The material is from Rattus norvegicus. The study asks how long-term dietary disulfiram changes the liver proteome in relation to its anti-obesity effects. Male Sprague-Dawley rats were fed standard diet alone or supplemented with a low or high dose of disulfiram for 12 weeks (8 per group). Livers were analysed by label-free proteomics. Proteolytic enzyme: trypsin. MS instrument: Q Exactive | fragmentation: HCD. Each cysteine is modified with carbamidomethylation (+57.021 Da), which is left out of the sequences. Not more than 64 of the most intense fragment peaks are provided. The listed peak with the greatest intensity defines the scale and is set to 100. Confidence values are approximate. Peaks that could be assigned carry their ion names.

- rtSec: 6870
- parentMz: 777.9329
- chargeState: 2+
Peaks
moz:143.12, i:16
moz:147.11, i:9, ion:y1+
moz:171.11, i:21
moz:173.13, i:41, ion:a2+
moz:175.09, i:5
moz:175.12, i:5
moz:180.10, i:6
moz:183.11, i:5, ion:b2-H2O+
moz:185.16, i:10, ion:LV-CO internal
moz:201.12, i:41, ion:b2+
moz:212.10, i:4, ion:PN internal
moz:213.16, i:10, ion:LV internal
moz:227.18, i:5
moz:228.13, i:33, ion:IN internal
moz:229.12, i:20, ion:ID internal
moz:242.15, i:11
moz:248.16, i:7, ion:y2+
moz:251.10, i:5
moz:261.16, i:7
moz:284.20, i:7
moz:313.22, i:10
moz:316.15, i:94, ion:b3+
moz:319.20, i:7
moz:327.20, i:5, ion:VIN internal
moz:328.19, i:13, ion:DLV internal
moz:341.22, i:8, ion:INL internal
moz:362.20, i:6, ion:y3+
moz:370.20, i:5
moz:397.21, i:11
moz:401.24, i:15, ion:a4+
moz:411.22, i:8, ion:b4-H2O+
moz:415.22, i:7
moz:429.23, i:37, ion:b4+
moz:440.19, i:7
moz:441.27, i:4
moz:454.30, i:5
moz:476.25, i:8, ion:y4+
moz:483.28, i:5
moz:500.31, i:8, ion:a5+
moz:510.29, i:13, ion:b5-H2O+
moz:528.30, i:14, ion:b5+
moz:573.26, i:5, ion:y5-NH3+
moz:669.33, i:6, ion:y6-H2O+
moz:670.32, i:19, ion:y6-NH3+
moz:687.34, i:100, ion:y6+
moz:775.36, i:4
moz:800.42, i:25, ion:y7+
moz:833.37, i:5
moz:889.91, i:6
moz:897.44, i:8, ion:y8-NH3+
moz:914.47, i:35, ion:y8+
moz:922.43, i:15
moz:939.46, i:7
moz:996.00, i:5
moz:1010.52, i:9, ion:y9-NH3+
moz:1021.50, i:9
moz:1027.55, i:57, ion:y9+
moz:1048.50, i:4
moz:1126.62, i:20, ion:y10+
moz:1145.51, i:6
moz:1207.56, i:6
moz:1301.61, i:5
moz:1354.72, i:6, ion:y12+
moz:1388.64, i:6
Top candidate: SIDLVINLPNNNTK, 90%
PTMs: none | Mass error: +6.4 ppm | Cleavages seen: 11 of 13 | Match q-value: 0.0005 | From protein: Carbamoyl-phosphate synthase [ammonia], mitochondrial (Cps1, P07756) | Protein positions: 1431-1444 | Organism: Rattus norvegicus | Cleavage: one end was not made by the enzyme | Residues whose order the peaks leave open: S1-I2, P9-N10